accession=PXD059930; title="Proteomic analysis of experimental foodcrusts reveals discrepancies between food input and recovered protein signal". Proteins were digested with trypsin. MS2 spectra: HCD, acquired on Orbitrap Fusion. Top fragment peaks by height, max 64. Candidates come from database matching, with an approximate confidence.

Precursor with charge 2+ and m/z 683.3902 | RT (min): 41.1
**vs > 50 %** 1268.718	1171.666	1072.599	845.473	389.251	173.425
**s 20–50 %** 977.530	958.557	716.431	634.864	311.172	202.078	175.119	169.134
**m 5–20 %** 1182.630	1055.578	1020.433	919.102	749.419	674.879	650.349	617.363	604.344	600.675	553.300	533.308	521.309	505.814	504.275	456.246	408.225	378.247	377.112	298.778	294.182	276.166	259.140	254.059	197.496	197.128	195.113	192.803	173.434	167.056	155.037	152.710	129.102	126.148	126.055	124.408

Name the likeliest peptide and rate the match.
  PPVNLEVIDITR, high, 99%

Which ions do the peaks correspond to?
m/z 169.134: int. PV-CO
m/z 175.119: y1
m/z 195.113: b2
m/z 197.128: int. PV
m/z 259.140: y2-NH3
m/z 276.166: y2
m/z 294.182: b3
m/z 311.172: int. PVN
m/z 389.251: y3
m/z 408.225: b4
m/z 456.246: int. VNLE
m/z 504.275: y4
m/z 521.309: b5
m/z 553.300: int. PVNLE
m/z 617.363: y5
m/z 634.864: y11++
m/z 650.349: b6
m/z 674.879: precursor-NH3++
m/z 716.431: y6
m/z 749.419: b7
m/z 845.473: y7
m/z 958.557: y8
m/z 977.530: b9
m/z 1055.578: y9-NH3
m/z 1072.599: y9
m/z 1171.666: y10
m/z 1268.718: y11

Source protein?
Titin isoform X1 (ttn.2, A0A1S3PNJ9, Salmo salar), residues 24132 to 24143 (shared; other genes: 1).

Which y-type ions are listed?
y1, y2, y3, y4, y5, y6, y7, y8, y9, y10 and y11.

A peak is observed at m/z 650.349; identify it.
m/z 650.349 represents b6, namely the first 6 residues (PPVNLE), charge 1+.

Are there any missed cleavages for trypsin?
None.